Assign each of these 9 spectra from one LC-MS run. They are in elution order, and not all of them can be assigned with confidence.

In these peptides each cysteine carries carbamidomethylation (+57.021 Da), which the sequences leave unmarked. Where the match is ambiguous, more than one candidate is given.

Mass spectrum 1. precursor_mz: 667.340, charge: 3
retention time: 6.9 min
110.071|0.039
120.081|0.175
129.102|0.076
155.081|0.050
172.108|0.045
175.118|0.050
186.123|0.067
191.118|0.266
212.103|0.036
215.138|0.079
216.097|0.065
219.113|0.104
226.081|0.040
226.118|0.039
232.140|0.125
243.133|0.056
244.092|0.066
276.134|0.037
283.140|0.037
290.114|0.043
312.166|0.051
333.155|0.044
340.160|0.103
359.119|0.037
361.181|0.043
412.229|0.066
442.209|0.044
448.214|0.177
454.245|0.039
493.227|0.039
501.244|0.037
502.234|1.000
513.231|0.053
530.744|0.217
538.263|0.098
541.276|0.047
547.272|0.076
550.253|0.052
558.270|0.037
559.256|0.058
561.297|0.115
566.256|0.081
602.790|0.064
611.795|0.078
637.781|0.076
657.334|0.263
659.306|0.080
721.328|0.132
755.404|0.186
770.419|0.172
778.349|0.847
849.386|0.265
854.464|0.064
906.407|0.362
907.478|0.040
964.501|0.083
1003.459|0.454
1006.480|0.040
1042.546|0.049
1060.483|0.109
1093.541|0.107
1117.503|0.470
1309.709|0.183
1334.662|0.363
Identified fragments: 412.23: y3, 541.28: y4, 755.40: y6, 854.46: y7, 1042.55: y9, 1309.71: y12, 244.09: b2, 359.12: b3, 129.10: y1-H2O, 226.08: b2-H2O, 216.10: a2, 110.07: H immonium, 120.08: F immonium
What it could be:
- NEDFGKPAVSTVTLEHQK 90%
Order not shown by the fragments: N1-E2, F4-K6, P7-V9, S10-T11, T13-L14, H16-K18

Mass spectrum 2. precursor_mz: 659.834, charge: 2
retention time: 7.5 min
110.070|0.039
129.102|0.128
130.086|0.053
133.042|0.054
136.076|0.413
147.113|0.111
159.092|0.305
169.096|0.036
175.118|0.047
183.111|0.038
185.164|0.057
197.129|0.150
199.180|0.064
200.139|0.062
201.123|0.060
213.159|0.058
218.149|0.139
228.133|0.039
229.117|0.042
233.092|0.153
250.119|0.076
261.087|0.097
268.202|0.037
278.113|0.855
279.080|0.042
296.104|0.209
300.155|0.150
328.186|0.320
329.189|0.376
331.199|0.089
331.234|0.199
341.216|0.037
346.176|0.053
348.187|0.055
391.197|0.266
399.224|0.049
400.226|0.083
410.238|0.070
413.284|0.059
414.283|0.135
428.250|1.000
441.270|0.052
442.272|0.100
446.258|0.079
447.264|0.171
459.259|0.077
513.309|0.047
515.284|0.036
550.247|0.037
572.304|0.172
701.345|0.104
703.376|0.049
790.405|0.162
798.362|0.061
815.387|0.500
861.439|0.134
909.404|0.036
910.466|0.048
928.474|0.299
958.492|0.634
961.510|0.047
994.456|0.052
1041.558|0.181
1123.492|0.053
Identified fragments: 147.11: y1, 331.20: y3, 428.25: y4, 515.28: y5, 572.30: y6, 701.35: y7, 815.39: y8, 928.47: y9, 1041.56: y10, 278.11: b2, 391.20: b3, 129.10: y1-H2O, 130.09: y1-NH3, 410.24: y4-H2O, 798.36: y8-NH3, 910.47: y9-H2O, 261.09: b2-NH3, 250.12: a2, 200.14: internal-NL-CO, 228.13: internal-NL, 341.22: internal-NLI, 136.08: Y immonium
What it could be:
- YNLINEGSPPSK 99%
Order not shown by the fragments: Y1-N2, P10-S11

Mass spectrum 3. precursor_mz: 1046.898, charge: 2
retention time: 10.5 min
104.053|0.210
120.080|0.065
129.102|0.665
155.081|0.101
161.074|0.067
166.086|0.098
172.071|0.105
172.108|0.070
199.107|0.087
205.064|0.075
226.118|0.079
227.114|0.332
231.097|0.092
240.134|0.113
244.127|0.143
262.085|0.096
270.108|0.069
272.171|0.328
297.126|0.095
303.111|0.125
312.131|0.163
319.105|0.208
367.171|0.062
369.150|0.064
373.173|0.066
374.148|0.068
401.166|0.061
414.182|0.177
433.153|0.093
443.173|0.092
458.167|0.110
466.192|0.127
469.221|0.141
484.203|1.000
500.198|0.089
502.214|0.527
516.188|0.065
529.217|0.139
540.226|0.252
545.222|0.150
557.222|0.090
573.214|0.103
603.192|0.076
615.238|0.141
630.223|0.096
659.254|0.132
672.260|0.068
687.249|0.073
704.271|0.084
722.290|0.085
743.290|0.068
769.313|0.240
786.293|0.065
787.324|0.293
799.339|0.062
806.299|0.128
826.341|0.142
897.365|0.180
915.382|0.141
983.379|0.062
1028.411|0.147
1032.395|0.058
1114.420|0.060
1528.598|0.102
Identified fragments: 166.09: y1, 297.13: y2, 615.24: y6, 672.26: y7, 786.29: y9, 502.21: b4, 787.32: b7, 915.38: b9, 722.29: y9-CH4SO, 484.20: b4-H2O, 769.31: b7-H2O, 826.34: b8-H2O, 897.37: b9-H2O, 1028.41: b10-H2O, 231.10: a2, 172.07: internal-GGG, 262.09: internal-GGM[+15.9949], 270.11: internal-DPG, 303.11: internal-GGGM, 319.11: internal-GGM[+15.9949]G, 373.17: internal-EKD, 414.18: internal-PGMGA, 545.22: internal-PGMGAM, 104.05: M immonium, 120.08: F immonium
What it could be:
- EEKDPGMGAMGGM[+15.9949]GGGM[+15.9949]GGGMF 75%
- EEKDPGMGAM[+15.9949]GGMGGGM[+15.9949]GGGMF 5%
- EEKDPGMGAMGGM[+15.9949]GGGMGGGM[+15.9949]F 5%

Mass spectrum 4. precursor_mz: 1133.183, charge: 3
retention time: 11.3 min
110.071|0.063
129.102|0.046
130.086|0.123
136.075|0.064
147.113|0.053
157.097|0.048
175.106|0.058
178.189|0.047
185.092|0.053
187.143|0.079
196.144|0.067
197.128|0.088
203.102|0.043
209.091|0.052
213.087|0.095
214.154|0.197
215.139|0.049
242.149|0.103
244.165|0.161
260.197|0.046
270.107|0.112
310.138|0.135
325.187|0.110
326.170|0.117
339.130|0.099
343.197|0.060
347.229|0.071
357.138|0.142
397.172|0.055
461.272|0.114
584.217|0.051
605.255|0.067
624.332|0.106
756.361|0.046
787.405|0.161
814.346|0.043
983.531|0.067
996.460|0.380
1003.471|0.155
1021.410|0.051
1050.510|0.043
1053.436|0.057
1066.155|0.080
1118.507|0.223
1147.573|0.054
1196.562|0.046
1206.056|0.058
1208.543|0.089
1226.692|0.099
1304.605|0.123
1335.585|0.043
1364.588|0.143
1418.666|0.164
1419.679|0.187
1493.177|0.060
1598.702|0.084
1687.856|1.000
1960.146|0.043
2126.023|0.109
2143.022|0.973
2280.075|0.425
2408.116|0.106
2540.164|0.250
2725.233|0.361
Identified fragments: 996.46: y9, 1208.54: y11, 1418.67: y13, 1687.86: y15, 2143.02: y19, 2280.08: y20, 2540.16: y22, 203.10: b2, 1304.61: y12-NH3, 1196.56: y21-NH3++, 185.09: b2-H2O, 397.17: b4-H2O, 175.11: a2, 213.09: internal-PD, 270.11: internal-PDG, 326.17: internal-LPD, 357.14: internal-PDGS, 110.07: H immonium, 1419.68: y13 isotope
What it could be:
- TTPDGSIGEMEHPENDLRPLPDVAMTGTCTR 90%
Order not shown by the fragments: P3-E9, M10-E11, P13-D16, L17-R18, P19-L20, P21-D22, V23-R31

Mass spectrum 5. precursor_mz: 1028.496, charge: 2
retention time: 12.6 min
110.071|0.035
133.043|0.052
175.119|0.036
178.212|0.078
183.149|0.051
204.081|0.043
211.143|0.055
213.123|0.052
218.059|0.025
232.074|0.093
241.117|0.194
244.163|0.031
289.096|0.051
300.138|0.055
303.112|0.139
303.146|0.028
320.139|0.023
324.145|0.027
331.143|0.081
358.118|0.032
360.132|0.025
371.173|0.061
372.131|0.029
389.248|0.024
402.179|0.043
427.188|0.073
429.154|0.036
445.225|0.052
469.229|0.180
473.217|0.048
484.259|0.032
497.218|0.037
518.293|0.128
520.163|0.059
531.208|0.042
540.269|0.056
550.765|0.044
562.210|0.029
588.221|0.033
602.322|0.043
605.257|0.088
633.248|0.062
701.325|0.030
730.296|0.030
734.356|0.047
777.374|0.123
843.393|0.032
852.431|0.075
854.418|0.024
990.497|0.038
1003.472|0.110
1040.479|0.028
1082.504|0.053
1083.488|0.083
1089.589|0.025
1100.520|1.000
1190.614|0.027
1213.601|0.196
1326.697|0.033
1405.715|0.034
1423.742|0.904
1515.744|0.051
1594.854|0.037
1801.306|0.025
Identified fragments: 175.12: y1, 389.25: y3, 518.29: y4, 777.37: y7, 1003.47: y9, 1100.52: y10, 550.77: y10++, 1213.60: y11, 1326.70: y12, 1423.74: y13, 232.07: b2, 303.11: b3, 520.16: b5, 633.25: b6, 730.30: b7, 843.39: b8, 1082.50: y10-H2O, 1083.49: y10-NH3, 1405.72: y13-H2O, 133.04: a1, 204.08: a2, 605.26: a6, 183.15: internal-LP-CO, 211.14: internal-LP, 218.06: internal-CG, 289.10: internal-ACG, 331.14: internal-CGL, 360.13: internal-AACG, 402.18: internal-ACGL
What it could be:
- CAACGLPILPPEGSDETIR 99%
Order not shown by the fragments: C1-A2, C4-G5, P11-E12, G13-D15, T17-I18

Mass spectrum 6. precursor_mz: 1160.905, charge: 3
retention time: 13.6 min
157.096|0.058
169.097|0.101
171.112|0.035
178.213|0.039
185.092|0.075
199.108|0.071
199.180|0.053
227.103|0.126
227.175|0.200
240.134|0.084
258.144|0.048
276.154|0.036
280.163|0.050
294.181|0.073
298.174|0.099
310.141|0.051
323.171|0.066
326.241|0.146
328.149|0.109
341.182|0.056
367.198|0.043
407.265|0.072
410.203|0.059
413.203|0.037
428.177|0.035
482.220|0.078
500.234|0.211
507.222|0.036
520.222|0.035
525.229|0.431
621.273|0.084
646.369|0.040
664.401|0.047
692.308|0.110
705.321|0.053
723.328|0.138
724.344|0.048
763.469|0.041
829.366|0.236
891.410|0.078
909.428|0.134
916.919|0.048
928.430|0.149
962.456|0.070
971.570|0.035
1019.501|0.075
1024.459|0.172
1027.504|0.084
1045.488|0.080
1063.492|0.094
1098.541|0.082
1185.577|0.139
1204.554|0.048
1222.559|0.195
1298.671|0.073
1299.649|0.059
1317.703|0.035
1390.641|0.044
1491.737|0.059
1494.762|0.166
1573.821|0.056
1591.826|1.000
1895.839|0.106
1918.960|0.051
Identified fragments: 276.15: y2, 520.22: y4, 621.27: y5, 692.31: y6, 829.37: y7, 928.43: y8, 1027.50: y9, 1098.54: y10, 1185.58: y11, 1298.67: y12, 1494.76: y14, 1591.83: y15, 1918.96: y18, 185.09: b2, 298.17: b3, 500.23: b5, 909.43: b9, 1024.46: b10, 1222.56: b12, 1390.64: b14, 258.14: y2-H2O, 1573.82: y15-H2O, 280.16: b3-H2O, 367.20: b4-H2O, 482.22: b5-H2O, 891.41: b9-H2O, 1204.55: b12-H2O, 157.10: a2, 169.10: internal-PA, 171.11: internal-AV, 199.11: internal-PT, 227.10: internal-PE, 240.13: internal-PAA, 294.18: internal-PPV, 310.14: internal-DPP, 328.15: internal-TPE, 341.18: internal-TPAA, 407.27: internal-PPVI, 410.20: internal-PPSQ, 413.20: internal-PLSD, 428.18: internal-PSQD, 525.23: internal-PPSQD
What it could be:
- SPLSDPPSQDPTPAATPETPPVISAVVHATDEEK 99%
Order not shown by the fragments: S1-P2, S4-D5, P6-Q9, P11-T12, P13-A14, A15-T16, P17-T19, P21-V22, D31-E32, E33-K34

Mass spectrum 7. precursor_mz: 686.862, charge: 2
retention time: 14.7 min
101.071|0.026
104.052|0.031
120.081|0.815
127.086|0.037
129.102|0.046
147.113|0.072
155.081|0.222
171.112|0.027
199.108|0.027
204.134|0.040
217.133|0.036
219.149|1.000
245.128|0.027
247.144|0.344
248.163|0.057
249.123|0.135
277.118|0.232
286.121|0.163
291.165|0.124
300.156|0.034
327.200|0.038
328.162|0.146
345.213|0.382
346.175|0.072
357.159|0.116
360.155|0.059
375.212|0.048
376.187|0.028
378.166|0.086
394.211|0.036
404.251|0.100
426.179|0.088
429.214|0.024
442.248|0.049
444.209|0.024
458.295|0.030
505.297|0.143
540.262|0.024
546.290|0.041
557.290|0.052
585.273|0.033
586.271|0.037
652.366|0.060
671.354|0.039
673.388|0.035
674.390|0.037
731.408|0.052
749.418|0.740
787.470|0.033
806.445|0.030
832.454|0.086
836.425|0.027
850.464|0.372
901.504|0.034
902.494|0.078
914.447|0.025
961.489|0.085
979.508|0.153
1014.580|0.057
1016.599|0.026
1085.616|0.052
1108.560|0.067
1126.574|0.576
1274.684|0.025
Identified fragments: 147.11: y1, 204.13: y2, 291.17: y3, 404.25: y4, 505.30: y5, 652.37: y6, 749.42: y7, 375.21: y7++, 850.46: y8, 979.51: y9, 1126.57: y10, 247.14: b2, 394.21: b3, 129.10: y1-H2O, 731.41: y7-H2O, 832.45: y8-H2O, 961.49: y9-H2O, 1108.56: y10-H2O, 219.15: a2, 171.11: internal-TP-CO, 199.11: internal-TP, 217.13: internal-PF-CO, 245.13: internal-PF, 249.12: internal-FT, 277.12: internal-FE, 328.16: internal-TPF-H2O, 346.18: internal-TPF, 360.16: internal-FET-H2O, 376.19: internal-VFE, 378.17: internal-FET, 546.29: internal-PFTLS, 120.08: F immonium
What it could be:
- FVFETPFTLSGK 99%
Order not shown by the fragments: F1-V2

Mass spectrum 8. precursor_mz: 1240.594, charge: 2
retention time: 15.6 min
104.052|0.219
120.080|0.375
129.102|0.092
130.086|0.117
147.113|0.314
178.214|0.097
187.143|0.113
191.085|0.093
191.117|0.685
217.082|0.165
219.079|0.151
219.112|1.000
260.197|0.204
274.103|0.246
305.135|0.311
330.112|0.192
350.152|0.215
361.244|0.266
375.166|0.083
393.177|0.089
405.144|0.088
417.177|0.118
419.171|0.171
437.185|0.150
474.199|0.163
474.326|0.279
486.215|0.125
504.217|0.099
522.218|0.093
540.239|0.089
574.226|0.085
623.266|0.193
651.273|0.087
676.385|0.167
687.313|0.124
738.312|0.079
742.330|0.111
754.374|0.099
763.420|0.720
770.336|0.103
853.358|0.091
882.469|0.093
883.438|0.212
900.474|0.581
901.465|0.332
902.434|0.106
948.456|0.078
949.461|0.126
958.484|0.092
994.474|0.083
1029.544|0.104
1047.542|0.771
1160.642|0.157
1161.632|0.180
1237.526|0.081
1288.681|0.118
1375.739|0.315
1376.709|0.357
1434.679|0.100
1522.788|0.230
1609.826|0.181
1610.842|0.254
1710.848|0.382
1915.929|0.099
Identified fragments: 147.11: y1, 260.20: y2, 361.24: y3, 474.33: y4, 676.39: y6, 763.42: y7, 900.47: y8, 1047.54: y9, 1160.64: y10, 1288.68: y11, 1375.74: y12, 1522.79: y13, 1609.83: y14, 1710.85: y15, 219.11: b2, 350.15: b3, 437.19: b4, 129.10: y1-H2O, 130.09: y1-NH3, 882.47: y8-H2O, 883.44: y8-NH3, 1029.54: y9-H2O, 949.46: y17-NH3++, 419.17: b4-H2O, 853.36: b8-H2O, 191.12: a2, 191.09: internal-MS-CO, 217.08: internal-SE, 219.08: internal-MS, 274.10: internal-SEG, 393.18: internal-GFTS, 405.14: internal-MSEG, 104.05: M immonium, 120.08: F immonium, 1610.84: y14 isotope
What it could be:
- AFMSEGFTSFSQIFHSSDLTIK 99%
Order not shown by the fragments: A1-F2, E5-F7, S17-D18

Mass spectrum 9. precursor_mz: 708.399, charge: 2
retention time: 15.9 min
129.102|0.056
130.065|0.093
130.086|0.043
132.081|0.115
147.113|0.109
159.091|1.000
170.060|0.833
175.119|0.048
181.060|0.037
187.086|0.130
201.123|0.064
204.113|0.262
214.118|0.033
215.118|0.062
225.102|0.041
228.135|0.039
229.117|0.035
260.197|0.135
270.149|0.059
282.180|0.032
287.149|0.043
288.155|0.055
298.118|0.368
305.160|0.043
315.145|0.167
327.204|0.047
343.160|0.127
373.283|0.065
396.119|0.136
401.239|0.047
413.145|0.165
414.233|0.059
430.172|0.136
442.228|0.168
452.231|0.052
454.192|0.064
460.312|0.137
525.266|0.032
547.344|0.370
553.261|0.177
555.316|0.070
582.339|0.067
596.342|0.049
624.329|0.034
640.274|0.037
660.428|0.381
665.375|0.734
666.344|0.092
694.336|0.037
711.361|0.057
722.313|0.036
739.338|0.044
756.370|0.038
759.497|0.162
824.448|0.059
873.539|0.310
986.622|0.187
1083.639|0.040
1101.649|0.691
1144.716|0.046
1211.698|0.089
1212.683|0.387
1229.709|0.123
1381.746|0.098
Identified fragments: 147.11: y1, 260.20: y2, 373.28: y3, 460.31: y4, 547.34: y5, 660.43: y6, 759.50: y7, 873.54: y8, 986.62: y9, 1101.65: y10, 1229.71: y11, 315.15: b2, 430.17: b3, 756.37: b6, 129.10: y1-H2O, 130.09: y1-NH3, 1083.64: y10-H2O, 1211.70: y11-H2O, 1212.68: y11-NH3, 298.12: b2-NH3, 413.15: b3-NH3, 640.27: b5-NH3, 739.34: b6-NH3, 287.15: a2, 201.12: internal-IS, 214.12: internal-NV, 228.14: internal-LN, 229.12: internal-DL, 288.16: internal-ISS, 327.20: internal-LNV, 343.16: internal-DLN, 401.24: internal-ISSL, 414.23: internal-NVIS, 442.23: internal-DLNV, 159.09: W immonium
What it could be:
- WQDLNVISSLLK 99%
Order not shown by the fragments: none

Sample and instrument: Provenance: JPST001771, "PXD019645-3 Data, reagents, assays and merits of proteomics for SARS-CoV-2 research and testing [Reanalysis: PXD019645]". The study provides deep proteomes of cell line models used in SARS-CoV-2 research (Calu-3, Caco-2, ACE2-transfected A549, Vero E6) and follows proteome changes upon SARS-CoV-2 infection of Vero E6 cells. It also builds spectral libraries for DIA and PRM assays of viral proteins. Experimental condition: material: cells. Proteins were subjected to digestion with trypsin. The instrument used was Orbitrap Fusion Lumos.